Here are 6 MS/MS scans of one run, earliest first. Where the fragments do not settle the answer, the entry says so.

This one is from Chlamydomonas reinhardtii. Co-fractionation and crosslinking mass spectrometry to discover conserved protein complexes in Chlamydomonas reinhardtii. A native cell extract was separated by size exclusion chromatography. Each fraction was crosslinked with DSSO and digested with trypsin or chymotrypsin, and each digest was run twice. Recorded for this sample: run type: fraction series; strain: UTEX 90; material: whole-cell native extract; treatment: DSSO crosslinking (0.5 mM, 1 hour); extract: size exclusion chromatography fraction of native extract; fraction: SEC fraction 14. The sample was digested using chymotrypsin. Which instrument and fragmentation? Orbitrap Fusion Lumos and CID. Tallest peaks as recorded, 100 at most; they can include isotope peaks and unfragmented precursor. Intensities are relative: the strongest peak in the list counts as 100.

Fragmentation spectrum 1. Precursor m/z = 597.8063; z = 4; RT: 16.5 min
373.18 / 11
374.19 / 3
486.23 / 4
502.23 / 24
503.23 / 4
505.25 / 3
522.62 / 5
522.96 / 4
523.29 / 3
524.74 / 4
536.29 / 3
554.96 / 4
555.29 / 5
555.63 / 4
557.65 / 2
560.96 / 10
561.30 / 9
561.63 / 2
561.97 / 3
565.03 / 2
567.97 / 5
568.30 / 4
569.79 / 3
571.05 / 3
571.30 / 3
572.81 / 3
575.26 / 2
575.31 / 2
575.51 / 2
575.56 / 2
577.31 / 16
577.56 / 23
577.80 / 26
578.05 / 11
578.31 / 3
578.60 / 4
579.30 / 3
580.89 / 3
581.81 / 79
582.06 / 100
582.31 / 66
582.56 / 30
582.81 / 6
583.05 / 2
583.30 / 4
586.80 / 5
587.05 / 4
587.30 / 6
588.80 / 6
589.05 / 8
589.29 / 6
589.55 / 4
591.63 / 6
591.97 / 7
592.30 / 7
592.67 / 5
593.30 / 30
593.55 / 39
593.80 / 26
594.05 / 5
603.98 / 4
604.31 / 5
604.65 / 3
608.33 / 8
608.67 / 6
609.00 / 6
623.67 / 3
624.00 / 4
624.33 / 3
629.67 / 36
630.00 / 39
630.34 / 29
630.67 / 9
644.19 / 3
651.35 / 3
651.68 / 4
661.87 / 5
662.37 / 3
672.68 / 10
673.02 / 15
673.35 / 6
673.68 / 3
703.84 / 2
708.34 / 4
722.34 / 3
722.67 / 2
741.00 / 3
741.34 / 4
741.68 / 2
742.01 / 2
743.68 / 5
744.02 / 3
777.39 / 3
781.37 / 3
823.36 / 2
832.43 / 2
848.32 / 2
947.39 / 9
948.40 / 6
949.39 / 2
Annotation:
* 373.18 = b3
* 374.19 = b3 isotope
* 502.23 = b4
* 503.23 = b4 isotope
* 522.62 = b13+++
* 522.96 = b13+++ isotope
* 523.29 = b13+++ 2nd isotope
* 524.74 = y9++
* 560.96 = b14+++
* 561.30 = b14+++ isotope
* 561.63 = b14+++ 2nd isotope
* 561.97 = b14+++ 3rd isotope
* 575.26 = y10++
* 579.30 = y5
* 581.81 = parent-CH4SO++++
* 582.06 = parent-CH4SO++++ isotope
* 582.31 = parent-CH4SO++++ 2nd isotope
* 582.56 = parent-CH4SO++++ 3rd isotope
* 591.97 = y15+++
* 593.30 = parent-H2O++++
* 593.55 = parent-NH3++++
* 593.80 = parent-NH3++++ isotope
* 594.05 = parent-NH3++++ 2nd isotope
* 603.98 = b15+++
* 604.31 = b15+++ isotope
* 604.65 = b15+++ 2nd isotope
* 629.67 = y16+++
* 630.00 = y16+++ isotope
* 630.34 = y16+++ 2nd isotope
* 630.67 = y16+++ 3rd isotope
* 661.87 = b11-H2O++
* 662.37 = b11-H2O++ isotope
* 672.68 = y17+++
* 673.02 = y17+++ isotope
* 673.35 = y17+++ 2nd isotope
* 673.68 = y17+++ 3rd isotope
* 708.34 = y6
* 823.36 = y7
* 832.43 = b14-NH3++
Putative peptide: RTDEIRRSKPTPQDEM[+15.9949]RSGL, 90%
Bond coverage: 8 of 19

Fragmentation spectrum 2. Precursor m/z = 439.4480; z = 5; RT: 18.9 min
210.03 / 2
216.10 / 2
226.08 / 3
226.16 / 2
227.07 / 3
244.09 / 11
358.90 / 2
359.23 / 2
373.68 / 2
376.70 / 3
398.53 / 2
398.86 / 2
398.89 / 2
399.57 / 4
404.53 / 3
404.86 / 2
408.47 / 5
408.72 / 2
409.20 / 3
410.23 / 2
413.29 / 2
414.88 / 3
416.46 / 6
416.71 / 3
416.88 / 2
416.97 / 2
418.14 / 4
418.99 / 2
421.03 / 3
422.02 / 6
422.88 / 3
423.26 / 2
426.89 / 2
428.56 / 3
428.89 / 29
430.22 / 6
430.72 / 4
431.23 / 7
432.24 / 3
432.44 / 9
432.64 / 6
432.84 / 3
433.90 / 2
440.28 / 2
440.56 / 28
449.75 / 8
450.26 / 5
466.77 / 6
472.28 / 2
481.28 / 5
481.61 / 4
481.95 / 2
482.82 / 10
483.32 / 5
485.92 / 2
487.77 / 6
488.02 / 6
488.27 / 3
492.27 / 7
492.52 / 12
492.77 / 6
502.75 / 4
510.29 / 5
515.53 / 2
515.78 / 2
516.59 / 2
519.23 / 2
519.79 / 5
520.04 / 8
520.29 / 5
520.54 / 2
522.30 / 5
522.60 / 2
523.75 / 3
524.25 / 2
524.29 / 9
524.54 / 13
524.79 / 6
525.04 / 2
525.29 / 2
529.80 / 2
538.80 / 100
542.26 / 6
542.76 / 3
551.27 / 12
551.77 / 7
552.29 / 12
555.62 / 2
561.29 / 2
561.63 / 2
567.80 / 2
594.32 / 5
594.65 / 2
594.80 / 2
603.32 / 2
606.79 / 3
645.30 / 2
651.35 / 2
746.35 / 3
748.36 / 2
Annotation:
* 376.70 = y6++
* 413.29 = b4
* 481.28 = b13+++
* 481.61 = b13+++ isotope
* 481.95 = b13+++ 2nd isotope
* 482.82 = b9++
* 483.32 = b9++ isotope
* 522.30 = y4
* 542.26 = y9-H2O++
* 542.76 = y9-H2O++ isotope
* 551.27 = y9++
* 551.77 = y9++ isotope
* 561.29 = y14+++
* 561.63 = y14+++ isotope
* 594.32 = y15+++
* 594.65 = y15+++ isotope
* 606.79 = y10-NH3++
* 651.35 = y5
Putative peptide: VKGKVVQPKQPDHTESRLF, 90%
Bond coverage: 7 of 18; Protein's organism: Chlamydomonas reinhardtii

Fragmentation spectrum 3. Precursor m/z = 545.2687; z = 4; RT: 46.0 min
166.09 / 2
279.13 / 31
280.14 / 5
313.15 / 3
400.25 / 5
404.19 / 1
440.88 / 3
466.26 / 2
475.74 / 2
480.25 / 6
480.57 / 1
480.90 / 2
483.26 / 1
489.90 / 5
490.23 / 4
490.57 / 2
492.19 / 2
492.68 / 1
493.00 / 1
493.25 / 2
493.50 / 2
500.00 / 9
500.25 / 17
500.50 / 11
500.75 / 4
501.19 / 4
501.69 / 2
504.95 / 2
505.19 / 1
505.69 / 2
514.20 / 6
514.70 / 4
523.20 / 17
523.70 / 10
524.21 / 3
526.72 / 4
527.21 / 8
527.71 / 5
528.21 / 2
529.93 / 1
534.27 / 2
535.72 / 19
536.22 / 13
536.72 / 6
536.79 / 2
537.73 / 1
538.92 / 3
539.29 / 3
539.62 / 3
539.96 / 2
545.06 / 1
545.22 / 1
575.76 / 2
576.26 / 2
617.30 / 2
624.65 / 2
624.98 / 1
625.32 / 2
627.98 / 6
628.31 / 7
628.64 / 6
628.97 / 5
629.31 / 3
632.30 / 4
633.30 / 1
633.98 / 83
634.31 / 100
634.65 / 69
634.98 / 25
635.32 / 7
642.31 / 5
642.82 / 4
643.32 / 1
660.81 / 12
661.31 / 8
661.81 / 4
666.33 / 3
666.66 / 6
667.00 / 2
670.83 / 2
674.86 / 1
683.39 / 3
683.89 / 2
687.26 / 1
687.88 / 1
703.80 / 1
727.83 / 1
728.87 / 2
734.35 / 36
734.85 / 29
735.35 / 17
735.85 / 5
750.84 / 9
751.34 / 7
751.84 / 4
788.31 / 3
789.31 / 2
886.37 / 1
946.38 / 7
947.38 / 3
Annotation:
* 279.13 = y2
* 280.14 = y2 isotope
* 400.25 = internal-KTGL
* 633.98 = b17+++
* 634.31 = b17+++ isotope
* 634.65 = b17+++ 2nd isotope
* 634.98 = b17+++ 3rd isotope
* 642.31 = b11++
* 642.82 = b11++ isotope
* 643.32 = b11++ 2nd isotope
* 666.33 = b18+++
* 666.66 = b18+++ isotope
* 667.00 = b18+++ 2nd isotope
* 670.83 = b12++
* 750.84 = b13++
* 751.34 = b13++ isotope
* 751.84 = b13++ 2nd isotope
Putative peptide: C[+57.0215]TKVIC[+57.0215]DHLGVGC[+57.0215]KTGLPY, 55%

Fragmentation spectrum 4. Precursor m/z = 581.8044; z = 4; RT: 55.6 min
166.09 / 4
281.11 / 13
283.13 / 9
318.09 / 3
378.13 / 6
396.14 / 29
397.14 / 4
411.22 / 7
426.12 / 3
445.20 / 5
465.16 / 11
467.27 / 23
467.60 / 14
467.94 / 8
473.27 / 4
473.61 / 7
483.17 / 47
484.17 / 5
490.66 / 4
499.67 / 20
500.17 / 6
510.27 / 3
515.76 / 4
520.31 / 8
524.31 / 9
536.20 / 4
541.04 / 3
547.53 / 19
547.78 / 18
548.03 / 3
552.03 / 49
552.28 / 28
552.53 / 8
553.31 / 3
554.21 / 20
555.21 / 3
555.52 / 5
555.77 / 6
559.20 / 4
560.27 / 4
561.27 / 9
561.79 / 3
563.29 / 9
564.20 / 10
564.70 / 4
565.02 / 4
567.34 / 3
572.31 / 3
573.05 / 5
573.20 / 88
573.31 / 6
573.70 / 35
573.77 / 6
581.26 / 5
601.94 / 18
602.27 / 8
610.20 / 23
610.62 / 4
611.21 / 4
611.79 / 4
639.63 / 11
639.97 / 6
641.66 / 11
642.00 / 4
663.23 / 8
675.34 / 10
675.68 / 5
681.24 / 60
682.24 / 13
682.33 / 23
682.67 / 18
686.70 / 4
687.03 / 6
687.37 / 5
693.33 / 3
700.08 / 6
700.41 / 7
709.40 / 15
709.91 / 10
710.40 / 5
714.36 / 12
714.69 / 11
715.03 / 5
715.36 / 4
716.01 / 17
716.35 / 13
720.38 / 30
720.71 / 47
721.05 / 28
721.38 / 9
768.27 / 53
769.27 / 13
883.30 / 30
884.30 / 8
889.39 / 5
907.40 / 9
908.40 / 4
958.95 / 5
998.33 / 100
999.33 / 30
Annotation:
* 166.09 = y1
* 473.27 = b14+++
* 686.70 = b20+++
* 687.03 = b20+++ isotope
* 687.37 = b20+++ 2nd isotope
* 709.40 = b14++
* 709.91 = b14++ isotope
* 710.40 = b14++ 2nd isotope
* 720.38 = b21+++
* 720.71 = b21+++ isotope
* 721.05 = b21+++ 2nd isotope
* 721.38 = b21+++ 3rd isotope
* 889.39 = y8-H2O
* 907.40 = y8
* 908.40 = y8 isotope
Putative peptide: VRLREHALGGAVSAPAEVEDTF, 90%
Bond coverage: 3 of 21; Protein's organism: Chlamydomonas reinhardtii

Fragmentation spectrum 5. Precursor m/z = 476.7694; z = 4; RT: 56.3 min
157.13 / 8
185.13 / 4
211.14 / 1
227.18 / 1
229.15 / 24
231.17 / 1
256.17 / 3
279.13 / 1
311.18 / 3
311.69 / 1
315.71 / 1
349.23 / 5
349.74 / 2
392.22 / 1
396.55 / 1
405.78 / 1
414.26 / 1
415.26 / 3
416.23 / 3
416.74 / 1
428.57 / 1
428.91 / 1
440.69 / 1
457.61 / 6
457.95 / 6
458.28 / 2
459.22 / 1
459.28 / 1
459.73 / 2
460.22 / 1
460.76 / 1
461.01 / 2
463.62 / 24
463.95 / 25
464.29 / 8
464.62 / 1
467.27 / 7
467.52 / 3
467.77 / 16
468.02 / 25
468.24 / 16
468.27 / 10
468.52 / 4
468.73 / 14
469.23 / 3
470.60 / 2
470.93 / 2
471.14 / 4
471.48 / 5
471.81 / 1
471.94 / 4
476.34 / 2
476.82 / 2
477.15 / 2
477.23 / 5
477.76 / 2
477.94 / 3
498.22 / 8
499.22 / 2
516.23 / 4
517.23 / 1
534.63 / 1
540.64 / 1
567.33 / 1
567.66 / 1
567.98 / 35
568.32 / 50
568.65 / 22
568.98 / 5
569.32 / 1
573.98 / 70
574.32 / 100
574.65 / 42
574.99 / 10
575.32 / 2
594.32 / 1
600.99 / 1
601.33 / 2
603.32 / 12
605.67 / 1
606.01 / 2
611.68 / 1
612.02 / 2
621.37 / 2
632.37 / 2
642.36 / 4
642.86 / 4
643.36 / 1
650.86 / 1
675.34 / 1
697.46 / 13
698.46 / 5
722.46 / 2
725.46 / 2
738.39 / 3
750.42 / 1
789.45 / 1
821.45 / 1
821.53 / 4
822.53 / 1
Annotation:
* 157.13 = a2
* 185.13 = b2
* 311.18 = y5++
* 311.69 = y5++ isotope
* 428.57 = b12+++
* 428.91 = b12+++ isotope
* 463.62 = y12+++
* 463.95 = y12+++ isotope
* 464.29 = y12+++ 2nd isotope
* 464.62 = y12+++ 3rd isotope
* 498.22 = b5-H2O
* 499.22 = b5-H2O isotope
* 516.23 = b5
* 517.23 = b5 isotope
* 573.98 = y15+++
* 574.32 = y15+++ isotope
* 574.65 = y15+++ 2nd isotope
* 574.99 = y15+++ 3rd isotope
* 611.68 = y16+++
* 612.02 = y16+++ isotope
* 621.37 = y5
* 642.36 = b12++
* 642.86 = b12++ isotope
* 643.36 = b12++ 2nd isotope
Putative peptide: AITDDTRIRAAVPTLKY, 40%

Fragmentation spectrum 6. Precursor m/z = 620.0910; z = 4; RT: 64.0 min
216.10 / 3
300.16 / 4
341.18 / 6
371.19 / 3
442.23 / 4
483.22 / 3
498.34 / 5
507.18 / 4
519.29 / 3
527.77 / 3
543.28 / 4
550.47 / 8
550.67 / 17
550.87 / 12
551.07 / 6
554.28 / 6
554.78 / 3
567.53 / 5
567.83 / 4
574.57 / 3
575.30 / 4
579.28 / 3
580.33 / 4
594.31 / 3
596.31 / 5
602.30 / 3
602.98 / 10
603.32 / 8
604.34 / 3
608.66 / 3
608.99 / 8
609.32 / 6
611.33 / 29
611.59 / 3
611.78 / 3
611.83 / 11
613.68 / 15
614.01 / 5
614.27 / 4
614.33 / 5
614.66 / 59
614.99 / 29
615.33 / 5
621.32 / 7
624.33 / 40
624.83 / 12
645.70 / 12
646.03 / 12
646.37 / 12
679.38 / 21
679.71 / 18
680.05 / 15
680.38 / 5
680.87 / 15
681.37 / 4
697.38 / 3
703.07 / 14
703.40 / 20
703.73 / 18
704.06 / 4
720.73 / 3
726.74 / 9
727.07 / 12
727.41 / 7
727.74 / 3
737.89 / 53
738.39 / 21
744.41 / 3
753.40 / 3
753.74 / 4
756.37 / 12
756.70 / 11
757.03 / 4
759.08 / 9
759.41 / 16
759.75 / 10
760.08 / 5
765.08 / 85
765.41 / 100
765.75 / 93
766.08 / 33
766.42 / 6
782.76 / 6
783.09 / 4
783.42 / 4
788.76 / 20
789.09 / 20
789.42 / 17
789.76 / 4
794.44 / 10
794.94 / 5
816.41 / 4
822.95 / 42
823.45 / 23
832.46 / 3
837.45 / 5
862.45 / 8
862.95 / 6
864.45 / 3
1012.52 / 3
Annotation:
* 300.16 = b3
* 371.19 = b4
* 442.23 = b5
* 543.28 = b6
* 604.34 = y5-NH3
* 645.70 = y18+++
* 646.03 = y18+++ isotope
* 646.37 = y18+++ 2nd isotope
* 679.38 = y19+++
* 679.71 = y19+++ isotope
* 680.05 = y19+++ 2nd isotope
* 680.38 = y19+++ 3rd isotope
* 726.74 = y21+++
* 727.07 = y21+++ isotope
* 727.41 = y21+++ 2nd isotope
* 727.74 = y21+++ 3rd isotope
* 765.08 = y22+++
* 765.41 = y22+++ isotope
* 765.75 = y22+++ 2nd isotope
* 766.08 = y22+++ 3rd isotope
* 788.76 = y23+++
* 789.09 = y23+++ isotope
* 789.42 = y23+++ 2nd isotope
* 789.76 = y23+++ 3rd isotope
* 832.46 = y15++
Putative peptide: IADAATGTLVEIM[+15.9949]PKSGGKLRSVF, 90%
Bond coverage: 7 of 23